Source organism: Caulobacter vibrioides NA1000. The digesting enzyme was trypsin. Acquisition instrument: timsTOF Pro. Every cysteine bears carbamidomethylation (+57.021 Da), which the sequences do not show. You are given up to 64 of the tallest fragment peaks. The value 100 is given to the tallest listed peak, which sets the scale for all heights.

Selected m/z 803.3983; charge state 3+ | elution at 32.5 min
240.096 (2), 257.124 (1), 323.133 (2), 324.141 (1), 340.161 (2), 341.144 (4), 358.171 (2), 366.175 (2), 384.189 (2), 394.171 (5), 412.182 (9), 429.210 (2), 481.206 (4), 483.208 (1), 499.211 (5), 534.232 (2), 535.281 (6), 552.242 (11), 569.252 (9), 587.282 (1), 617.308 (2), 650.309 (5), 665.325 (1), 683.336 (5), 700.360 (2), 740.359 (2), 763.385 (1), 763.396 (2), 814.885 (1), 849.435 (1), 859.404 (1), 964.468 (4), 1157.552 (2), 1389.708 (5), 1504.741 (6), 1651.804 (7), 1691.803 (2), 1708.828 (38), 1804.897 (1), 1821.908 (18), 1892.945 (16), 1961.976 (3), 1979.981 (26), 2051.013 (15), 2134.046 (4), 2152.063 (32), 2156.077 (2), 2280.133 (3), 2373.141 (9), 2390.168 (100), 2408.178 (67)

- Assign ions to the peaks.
  535.281 = y5+, 650.309 = y6+ +D, 763.396 = y7+ +L, 964.468 = y9+ +NS, 617.308 = y12++ +PTA, 1389.708 = y13+ +R, 1504.741 = y14+ +D, 1651.804 = y15+ +F, 1708.828 = y16+ +G, 1821.908 = y17+ +L, 1892.945 = y18+ +A, 1979.981 = y19+ +S, 2051.013 = y20+ +A, 2152.063 = y21+ +T, 2280.133 = y22+ +Q, 257.124 = b2+ +QQ, 358.171 = b3+ +T, 429.210 = b4+ +A, 587.282 = b6+ +SA, 700.360 = b7+ +L, 1691.803 = y16-NH3+, 1804.897 = y17-NH3+, 1961.976 = y19-H2O+, 2134.046 = y21-H2O+, 240.096 = b2-NH3+, 340.161 = b3-H2O+, 341.144 = b3-NH3+, 412.182 = b4-NH3+, 499.211 = b5-NH3+, 683.336 = b7-NH3+, 740.359 = b8-NH3+, 814.885 = b16-NH3++, 2408.178 = precursor+, 384.189 = int PTAN

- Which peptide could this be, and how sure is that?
  1. QQTASALGFDRPTANSLDSVSSR, probability 0.99

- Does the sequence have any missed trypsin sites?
  None present.

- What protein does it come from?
  Argininosuccinate lyase (argH, Q9A683), residues 207 to 229.

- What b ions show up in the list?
  b2, b3, b4, b6 and b7.

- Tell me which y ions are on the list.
  y5, y6, y7, y9, y12, y13, y14, y15, y16, y17, y18, y19, y20, y21 and y22.